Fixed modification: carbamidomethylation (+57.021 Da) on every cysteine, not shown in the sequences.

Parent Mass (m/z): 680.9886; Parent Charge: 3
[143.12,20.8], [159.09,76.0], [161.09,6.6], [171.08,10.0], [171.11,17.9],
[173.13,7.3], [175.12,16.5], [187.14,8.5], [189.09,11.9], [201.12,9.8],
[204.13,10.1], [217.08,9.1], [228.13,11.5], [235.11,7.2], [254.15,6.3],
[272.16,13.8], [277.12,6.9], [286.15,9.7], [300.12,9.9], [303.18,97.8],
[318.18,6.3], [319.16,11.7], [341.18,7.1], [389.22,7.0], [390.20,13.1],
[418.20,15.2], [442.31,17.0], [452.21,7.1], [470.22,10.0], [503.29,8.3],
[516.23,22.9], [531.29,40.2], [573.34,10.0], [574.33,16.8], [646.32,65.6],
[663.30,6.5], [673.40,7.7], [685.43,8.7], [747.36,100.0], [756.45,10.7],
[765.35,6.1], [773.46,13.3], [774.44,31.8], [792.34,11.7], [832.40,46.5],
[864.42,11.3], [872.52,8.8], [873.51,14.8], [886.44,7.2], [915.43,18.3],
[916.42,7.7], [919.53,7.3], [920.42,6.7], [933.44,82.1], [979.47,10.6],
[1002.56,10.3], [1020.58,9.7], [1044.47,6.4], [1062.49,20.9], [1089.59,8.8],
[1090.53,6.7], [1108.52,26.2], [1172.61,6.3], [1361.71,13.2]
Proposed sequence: STKPTTTDFEWTDLDQR
P(correct): 0.99
PTMs: none
Molecular formula: C88H133N23O33
Precursor error: +0.2 ppm
Explained intensity: 62%
Bonds covered: 11 of 16
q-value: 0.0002
Protein's organism: Streptomyces rimosus
Measured neutral mass: 2039.944 Da
Residues whose order the peaks leave open: S1-T2, P4-D8
Peak annotations: b3^2 (159.09); a2 (161.09); b2-H2O (171.08); y1 (175.12); b2 (189.09); int TD (217.08); int FE (277.12); y2-NH3 (286.15); y2 (303.18); y3 (418.20); int PTTTD (516.23); y4 (531.29); y5 (646.32); int PTTTDF (663.30); y6 (747.36); b8 (832.40); y7-H2O (915.43); y7-NH3 (916.42); y7 (933.44); b9 (979.47); y8-H2O (1044.47); y8 (1062.49); b10 (1108.52)

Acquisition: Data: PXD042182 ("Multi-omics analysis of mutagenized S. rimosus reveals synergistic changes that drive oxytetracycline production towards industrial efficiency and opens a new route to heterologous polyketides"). This sample is of Streptomyces rimosus subsp. rimosus origin. Conditions of this sample: material: cells. The peptides result from digestion with trypsin. The instrument used was Q Exactive HF. Where isotope peaks gave a fragment's charge, it was converted to its singly charged m/z.